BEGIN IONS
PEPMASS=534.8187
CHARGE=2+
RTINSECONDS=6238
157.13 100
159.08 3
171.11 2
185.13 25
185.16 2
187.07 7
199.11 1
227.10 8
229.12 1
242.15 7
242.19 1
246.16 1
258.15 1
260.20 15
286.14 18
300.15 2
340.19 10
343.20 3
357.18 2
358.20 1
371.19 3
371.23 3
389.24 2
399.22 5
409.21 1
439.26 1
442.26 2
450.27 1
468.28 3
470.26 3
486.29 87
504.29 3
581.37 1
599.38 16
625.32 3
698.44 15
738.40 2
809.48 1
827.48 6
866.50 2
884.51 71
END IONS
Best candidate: AIGEVIPELK
Match confidence: 99%
Molecular formula: C49H85N11O15
Matched intensity: 96%
Bonds covered: 7 of 9
Protein match: Glyceraldehyde-3-phosphate dehydrogenase (gap, O67161)
Residues: 215-224
Taxon: Aquifex aeolicus
Measured neutral mass: 1067.623 Da
Assignments: 157.13 = a2 | 159.08 = int(GE-CO) | 171.11 = int(IG) | 185.13 = b2 | 187.07 = int(GE) | 199.11 = int(PE-CO) | 227.10 = int(PE) | 229.12 = int(EV) | 242.15 = b3 | 242.19 = y2-H2O | 260.20 = y2 | 286.14 = int(GEV) | 300.15 = int(IGE) | 340.19 = int(IPE) | 343.20 = a4 | 371.19 = b4 | 371.23 = y3-H2O | 389.24 = y3 | 399.22 = int(IGEV) | 439.26 = int(EVIP) | 442.26 = a5 | 468.28 = y4-H2O | 470.26 = b5 | 486.29 = y4 | 581.37 = y5-H2O | 599.38 = y5 | 698.44 = y6 | 809.48 = y7-H2O | 827.48 = y7 | 866.50 = y8-H2O | 884.51 = y8

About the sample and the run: Material from Aquifex aeolicus was analysed. Shotgun proteomic profiling of the chemolithoautotrophic hyperthermophile Aquifex aeolicus grown on hydrogen, thiosulfate and CO2, to check which carbon fixation enzymes (reverse TCA cycle, putative Wood-Ljungdahl-like pathway) are produced. These two runs are duplicate total-protein extracts prepared with the S-Trap method; there is no experimental contrast. Digest: trypsin. Instrument used: Q Exactive. Fragmentation used: HCD.